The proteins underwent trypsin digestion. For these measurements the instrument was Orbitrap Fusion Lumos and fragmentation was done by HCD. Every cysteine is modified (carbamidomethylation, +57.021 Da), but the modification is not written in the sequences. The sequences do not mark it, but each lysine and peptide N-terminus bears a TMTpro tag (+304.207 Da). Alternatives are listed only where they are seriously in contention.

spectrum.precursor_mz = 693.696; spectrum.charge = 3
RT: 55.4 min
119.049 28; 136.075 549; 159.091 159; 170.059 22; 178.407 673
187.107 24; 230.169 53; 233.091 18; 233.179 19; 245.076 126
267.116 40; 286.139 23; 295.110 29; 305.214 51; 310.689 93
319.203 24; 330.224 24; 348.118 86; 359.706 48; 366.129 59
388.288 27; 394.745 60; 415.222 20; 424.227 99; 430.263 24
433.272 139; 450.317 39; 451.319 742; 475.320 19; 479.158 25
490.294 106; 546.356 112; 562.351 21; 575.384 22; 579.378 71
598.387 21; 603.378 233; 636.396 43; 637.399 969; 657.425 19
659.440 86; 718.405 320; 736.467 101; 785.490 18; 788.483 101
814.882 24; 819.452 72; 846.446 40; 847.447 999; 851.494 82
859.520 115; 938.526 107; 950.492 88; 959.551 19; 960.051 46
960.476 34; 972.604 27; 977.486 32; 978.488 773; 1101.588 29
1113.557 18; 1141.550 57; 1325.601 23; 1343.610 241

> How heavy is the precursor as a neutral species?
Take the m/z, subtract 1.00728, multiply what remains by 3, and you get 2078.066 Da.

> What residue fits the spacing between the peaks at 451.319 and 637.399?
Subtraction gives 186.080, which matches the residue mass of tryptophan (W) (186.079).

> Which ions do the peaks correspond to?
451.319: y1+ +K
637.399: y2+ +W
319.203: y2++
736.467: y3+ +V
851.494: y4+ +D
938.526: y5+ +S
1101.588: y6+ +Y
433.272: b1+ +Q
490.294: b2+ +G
603.378: b3+ +L
718.405: b4+ +D
847.447: b5+ +E
978.488: b6+ +M
1141.550: b7+ +Y
1343.610: b9+ +SD
310.689: y2-NH3++
960.476: b6-H2O+
1325.601: b9-H2O+
575.384: a3+
819.452: a5+
950.492: a6+
1113.557: a7+
245.076: int DE
267.116: int MY-CO
286.139: int GLD
295.110: int MY
348.118: int YSD-H2O
366.129: int YSD
136.075: immonium Y
159.091: immonium W
305.214: intact tag

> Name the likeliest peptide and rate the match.
QGLDEMYSDVWK
Probability correct: 99%
Competing matches: nothing close

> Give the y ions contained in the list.
y1, y2, y3, y4, y5 and y6.

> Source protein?
RUN and FYVE domain-containing protein 1 (RUFY1, Q96T51), residues 394 to 405.

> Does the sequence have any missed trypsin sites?
Count: 0.

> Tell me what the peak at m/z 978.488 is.
m/z 978.488 corresponds to b6+, i.e. the first 6 residues (QGLDEM), charge 1+.